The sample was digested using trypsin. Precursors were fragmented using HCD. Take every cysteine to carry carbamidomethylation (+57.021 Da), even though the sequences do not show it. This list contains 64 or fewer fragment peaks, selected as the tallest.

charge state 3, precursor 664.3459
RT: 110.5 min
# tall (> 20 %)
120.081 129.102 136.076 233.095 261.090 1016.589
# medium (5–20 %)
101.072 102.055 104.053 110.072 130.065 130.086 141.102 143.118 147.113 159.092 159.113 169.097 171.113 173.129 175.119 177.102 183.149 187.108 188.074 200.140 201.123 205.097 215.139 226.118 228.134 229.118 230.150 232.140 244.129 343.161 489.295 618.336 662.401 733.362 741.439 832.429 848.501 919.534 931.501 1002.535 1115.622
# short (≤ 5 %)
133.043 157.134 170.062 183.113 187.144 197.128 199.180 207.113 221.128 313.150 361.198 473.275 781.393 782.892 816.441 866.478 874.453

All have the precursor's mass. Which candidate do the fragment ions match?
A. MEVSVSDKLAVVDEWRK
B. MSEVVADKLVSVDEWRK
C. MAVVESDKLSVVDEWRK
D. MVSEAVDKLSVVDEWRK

It's A: MEVSVSDKLAVVDEWRK. Matched b and y ions per candidate: 10 for A, 5 for B, 6 for C and 6 for D.

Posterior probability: 0.99
Peaks accounted for: 147.11: y(1); 489.30: y(3); 618.34: y(4); 733.36: y(5); 832.43: y(6); 931.50: y(7); 1002.54: y(8); 1115.62: y(9); 816.44: y(14)++; 261.09: b(2); 129.10: y(1)-H2O; 130.09: y(1)-NH3; 233.10: a(2); 102.06: E immonium; 104.05: M immonium; 159.09: W immonium